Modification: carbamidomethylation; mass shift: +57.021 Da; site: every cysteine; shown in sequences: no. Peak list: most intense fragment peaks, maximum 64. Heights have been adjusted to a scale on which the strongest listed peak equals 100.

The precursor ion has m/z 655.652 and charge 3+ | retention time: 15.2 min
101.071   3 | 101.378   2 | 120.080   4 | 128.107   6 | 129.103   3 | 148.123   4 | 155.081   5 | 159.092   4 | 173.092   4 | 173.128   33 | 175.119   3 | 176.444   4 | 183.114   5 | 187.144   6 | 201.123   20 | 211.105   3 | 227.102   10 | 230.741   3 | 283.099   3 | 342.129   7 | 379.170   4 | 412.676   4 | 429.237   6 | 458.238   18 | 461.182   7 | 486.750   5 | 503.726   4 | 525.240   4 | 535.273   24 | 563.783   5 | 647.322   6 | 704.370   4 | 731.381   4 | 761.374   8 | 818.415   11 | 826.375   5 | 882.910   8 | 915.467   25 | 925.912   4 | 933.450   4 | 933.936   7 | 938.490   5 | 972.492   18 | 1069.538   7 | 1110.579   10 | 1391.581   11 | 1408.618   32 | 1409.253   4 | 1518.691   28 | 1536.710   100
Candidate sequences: no confident match
Neutral mass: 1963.934 Da

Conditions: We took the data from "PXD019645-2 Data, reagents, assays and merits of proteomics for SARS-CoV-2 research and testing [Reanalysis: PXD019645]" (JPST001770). Digest: trypsin. Recorded on Orbitrap Fusion Lumos.